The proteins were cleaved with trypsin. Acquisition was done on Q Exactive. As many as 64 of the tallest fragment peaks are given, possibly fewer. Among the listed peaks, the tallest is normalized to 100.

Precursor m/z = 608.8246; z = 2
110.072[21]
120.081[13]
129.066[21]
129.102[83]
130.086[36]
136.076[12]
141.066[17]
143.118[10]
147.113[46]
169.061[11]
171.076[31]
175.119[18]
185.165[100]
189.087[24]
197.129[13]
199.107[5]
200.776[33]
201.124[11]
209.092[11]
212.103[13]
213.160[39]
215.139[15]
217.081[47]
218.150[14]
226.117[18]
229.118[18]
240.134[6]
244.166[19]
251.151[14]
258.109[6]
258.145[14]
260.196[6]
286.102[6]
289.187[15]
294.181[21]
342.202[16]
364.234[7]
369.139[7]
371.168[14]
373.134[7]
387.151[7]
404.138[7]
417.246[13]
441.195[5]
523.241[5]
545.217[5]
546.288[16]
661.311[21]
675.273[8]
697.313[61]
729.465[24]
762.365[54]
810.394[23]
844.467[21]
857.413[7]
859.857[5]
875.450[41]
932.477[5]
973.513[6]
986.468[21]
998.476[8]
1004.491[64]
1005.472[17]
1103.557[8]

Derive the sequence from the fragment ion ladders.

At charge 2+, a precursor m/z of 608.8246 gives a neutral mass of 1215.635 Da.

Series: y; read from: C-terminus; start: water plus a proton (19.018):
y1 147.113: +128.095 = K
y2 218.150: +71.037 = A
y3 289.187: +71.037 = A
y4 417.246: +128.059 = Q
y5 546.288: +129.042 = E
y6 661.311: +115.023 = D
y7 762.365: +101.054 = T
y8 875.450: +113.085 = L/I
y9 1004.491: +129.041 = E
y10 1103.557: +99.066 = V
Between the last y ion and the whole peptide (MH+): 113.08 = L/I

The b-ion series, read from the N-terminus, with a start of 1.007 (one proton):
b2 213.160: +212.153 = a mass that would fit L/I + V
b3 342.202: +129.042 = E

The peptide in the match is IVELTDEQAAK, at 1215.635 Da by calculation. These steps cannot tell L from I.

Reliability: 0.99
Matched peaks:
ion	m/z
y1	147.113
y2	218.150
y3	289.187
y4	417.246
y5	546.288
y6	661.311
y7	762.365
y8	875.450
y9	1004.491
y10	1103.557
b2	213.160
b3	342.202
y1-H2O	129.102
y1-NH3	130.086
y2-NH3	201.124
a2	185.165
int(DEQ)	373.134